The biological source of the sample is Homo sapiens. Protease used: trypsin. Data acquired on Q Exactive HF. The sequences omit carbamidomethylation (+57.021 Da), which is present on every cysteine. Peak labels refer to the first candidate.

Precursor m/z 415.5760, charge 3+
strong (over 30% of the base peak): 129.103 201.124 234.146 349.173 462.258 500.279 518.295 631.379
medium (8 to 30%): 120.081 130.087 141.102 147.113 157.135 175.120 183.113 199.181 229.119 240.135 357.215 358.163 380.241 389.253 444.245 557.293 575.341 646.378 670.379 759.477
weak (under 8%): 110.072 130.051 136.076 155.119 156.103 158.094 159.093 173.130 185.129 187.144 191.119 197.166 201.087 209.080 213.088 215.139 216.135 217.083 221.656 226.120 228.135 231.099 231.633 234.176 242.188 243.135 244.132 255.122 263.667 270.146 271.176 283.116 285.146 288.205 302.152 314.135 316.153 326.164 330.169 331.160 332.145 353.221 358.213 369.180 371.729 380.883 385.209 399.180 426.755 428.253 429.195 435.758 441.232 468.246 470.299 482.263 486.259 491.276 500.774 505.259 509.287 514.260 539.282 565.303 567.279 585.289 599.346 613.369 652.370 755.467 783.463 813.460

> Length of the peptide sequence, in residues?
10 residues.

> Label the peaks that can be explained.
| m/z | ion |
|---|---|
| 175.12 | y1 +R |
| 288.21 | y2 +L |
| 646.38 | y5 +RAM |
| 759.48 | y6 +L |
| 380.24 | y6 2+ |
| 229.12 | b2 +LD |
| 357.22 | b3 +K |
| 486.26 | b4 +E |
| 599.35 | b5 +L |
| 158.09 | y1-NH3 |
| 271.18 | y2-NH3 |
| 371.73 | y6-NH3 2+ |
| 435.76 | y7-H2O 2+ |
| 468.25 | b4-H2O |
| 201.12 | a2 |

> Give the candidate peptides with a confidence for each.
LDKELRAMLR
ID confidence: fairly high, 95%

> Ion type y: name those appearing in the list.
y1, y2, y5 and y6.

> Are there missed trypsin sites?
2 altogether: after K3 and R6.

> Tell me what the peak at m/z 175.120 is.
Ion y1 is the peak at m/z 175.120: the last residue (R), charge 1+.